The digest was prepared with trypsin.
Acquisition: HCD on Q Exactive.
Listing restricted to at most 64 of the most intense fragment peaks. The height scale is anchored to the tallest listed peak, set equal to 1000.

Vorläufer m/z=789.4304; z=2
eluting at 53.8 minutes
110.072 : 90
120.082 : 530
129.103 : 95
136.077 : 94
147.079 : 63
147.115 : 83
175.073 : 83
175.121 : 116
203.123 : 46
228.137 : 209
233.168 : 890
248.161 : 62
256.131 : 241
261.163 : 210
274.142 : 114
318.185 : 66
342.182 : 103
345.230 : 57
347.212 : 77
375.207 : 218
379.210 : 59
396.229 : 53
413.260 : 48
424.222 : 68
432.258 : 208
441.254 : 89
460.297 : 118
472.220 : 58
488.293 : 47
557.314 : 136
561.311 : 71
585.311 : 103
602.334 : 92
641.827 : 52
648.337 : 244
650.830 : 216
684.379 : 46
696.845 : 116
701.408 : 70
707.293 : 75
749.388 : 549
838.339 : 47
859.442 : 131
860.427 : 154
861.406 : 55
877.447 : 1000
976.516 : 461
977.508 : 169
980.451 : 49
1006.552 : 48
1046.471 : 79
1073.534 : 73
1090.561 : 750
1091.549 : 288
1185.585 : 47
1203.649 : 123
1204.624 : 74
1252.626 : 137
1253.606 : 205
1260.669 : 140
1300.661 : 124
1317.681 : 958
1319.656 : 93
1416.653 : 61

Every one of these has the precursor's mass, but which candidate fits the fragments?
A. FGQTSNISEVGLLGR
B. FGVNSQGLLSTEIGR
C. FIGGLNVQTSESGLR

Option C. How many b and y ions match? 2 for A, 2 for B and 17 for C.

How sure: confident
Peaks accounted for: 175.121 y_1, 345.230 y_3, 432.258 y_4, 561.311 y_5, 648.337 y_6, 749.388 y_7, 877.447 y_8, 976.516 y_9, 1090.561 y_10, 1203.649 y_11, 1260.669 y_12, 1317.681 y_13, 261.163 b_2, 318.185 b_3, 375.207 b_4, 488.293 b_5, 602.334 b_6, 701.408 b_7, 859.442 y_8-H2O, 860.427 y_8-NH3, 1073.534 y_10-NH3, 1300.661 y_13-NH3, 650.830 y_13-NH3 2+, 585.311 b_6-NH3, 684.379 b_7-NH3, 233.168 a_2, 347.212 a_4, 460.297 a_5, 228.137 int. LN, 342.182 int. NVQ, 120.082 F immonium